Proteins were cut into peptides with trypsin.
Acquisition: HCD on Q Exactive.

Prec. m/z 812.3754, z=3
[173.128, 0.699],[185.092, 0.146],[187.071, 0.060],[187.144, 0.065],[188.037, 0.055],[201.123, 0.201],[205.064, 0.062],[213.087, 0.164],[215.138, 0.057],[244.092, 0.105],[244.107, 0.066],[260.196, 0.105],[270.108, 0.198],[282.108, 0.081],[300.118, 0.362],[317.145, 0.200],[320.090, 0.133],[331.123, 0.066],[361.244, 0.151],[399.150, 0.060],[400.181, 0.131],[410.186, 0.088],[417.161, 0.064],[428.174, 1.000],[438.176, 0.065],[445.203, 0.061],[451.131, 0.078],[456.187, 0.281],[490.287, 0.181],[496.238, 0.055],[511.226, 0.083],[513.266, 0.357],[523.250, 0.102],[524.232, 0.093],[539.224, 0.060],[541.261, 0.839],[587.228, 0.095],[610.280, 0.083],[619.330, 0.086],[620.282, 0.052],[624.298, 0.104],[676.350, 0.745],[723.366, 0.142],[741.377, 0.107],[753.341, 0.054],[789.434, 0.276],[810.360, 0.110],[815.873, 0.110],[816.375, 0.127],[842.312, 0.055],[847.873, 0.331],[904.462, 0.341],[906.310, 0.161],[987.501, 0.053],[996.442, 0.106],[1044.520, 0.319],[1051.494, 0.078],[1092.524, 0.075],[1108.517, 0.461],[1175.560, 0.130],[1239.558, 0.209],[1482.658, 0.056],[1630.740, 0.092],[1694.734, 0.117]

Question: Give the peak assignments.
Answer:
y2: 260.196
y3: 361.244
y4: 490.287
y5: 619.330
y6: 676.350
y7: 789.434
y8: 904.462
y9: 1051.494
y10: 1108.517
y11: 1239.558
y11++: 620.282
y13: 1482.658
y15: 1694.734
y15++: 847.873
b2: 201.123
b7: 741.377
y9-CH4SO: 987.501
y10-CH4SO: 1044.520
y11-CH4SO: 1175.560
y15-CH4SO: 1630.740
y15-CH4SO++: 815.873
b6-H2O: 610.280
b7-H2O: 723.366
a2: 173.128
internal PDG: 270.108
internal PSD-H2O: 282.108
internal PSD: 300.118
internal GM[Oxidation]D: 320.090
internal SDQ: 331.123
internal GEET: 417.161
internal PSDQ: 428.174
internal MGM[Oxidation]D: 451.131
internal PDGW: 456.187
internal PSDQI: 541.261
internal PDGWM: 587.228
y15-CH4SO++ isotope: 816.375

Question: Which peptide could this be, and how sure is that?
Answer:
#1 TVPSDQIPDGWMGM[Oxidation]DIGEETIK (confidence 98%)

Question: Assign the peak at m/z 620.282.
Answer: Ion: y11++. m/z: 620.282. Corresponds to the last 11 residues (MGMDIGEETIK), charge 2+.

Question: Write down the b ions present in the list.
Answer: b2 and b7.

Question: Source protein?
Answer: Phosphoglycerate kinase (pgk, A3DBQ0, Acetivibrio thermocellus), residues 284 to 305.

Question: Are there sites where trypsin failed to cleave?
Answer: None.